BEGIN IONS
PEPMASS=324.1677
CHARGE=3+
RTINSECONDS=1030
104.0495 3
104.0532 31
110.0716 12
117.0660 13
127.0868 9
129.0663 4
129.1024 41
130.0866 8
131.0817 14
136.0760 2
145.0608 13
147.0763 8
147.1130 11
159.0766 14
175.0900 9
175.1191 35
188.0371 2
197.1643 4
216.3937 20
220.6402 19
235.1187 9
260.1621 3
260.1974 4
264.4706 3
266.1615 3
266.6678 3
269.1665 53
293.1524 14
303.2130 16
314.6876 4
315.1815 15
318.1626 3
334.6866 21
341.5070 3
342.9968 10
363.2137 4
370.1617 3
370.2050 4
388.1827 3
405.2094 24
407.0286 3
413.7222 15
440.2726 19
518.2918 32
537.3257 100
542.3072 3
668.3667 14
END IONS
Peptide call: GSSAMPHKR
Chance of being right: 99%
Modifications: none
Precursor mass error: -0.2 ppm
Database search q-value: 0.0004
Order taken from the database: G1-S2
Fragment matches:
ion	m/z
Imm-M	104.05
Imm-H	110.07
a2	117.07
internal SA-CO	131.08
b2	145.06
internal SA	159.08
y1	175.12
y3++	220.64
internal PH	235.12
internal HK	266.16
y4++	269.17
y2	303.21
precursor-H2O+++	318.16
y5++	334.69
internal PHK	363.21
y6++	370.21
y7-NH3++	405.21
y7++	413.72
y3	440.27
y4	537.33
y5	668.37

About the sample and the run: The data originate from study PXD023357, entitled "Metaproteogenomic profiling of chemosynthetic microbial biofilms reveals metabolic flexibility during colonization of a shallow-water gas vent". enzyme=trypsin.